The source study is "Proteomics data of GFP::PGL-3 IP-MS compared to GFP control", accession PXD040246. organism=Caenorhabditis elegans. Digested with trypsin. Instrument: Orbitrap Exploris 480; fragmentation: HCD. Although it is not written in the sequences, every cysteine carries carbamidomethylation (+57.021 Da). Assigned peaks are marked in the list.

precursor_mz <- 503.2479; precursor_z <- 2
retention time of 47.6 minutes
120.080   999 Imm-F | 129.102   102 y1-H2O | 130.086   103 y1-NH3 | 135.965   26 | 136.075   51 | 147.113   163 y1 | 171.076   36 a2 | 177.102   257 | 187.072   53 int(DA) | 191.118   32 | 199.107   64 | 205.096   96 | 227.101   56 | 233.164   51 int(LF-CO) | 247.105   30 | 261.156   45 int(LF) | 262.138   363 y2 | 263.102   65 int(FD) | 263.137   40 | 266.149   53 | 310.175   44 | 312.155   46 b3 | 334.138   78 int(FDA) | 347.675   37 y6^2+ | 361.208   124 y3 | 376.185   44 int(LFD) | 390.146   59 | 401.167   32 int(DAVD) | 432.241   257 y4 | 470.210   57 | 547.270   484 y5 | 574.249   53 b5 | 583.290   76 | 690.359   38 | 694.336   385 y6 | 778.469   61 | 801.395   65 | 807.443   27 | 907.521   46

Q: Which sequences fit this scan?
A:
  (pyro)-QSLFDAVDK (confidence 0.99)

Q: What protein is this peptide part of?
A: proline--tRNA ligase (pars-1, Q22620), residues 392 to 400.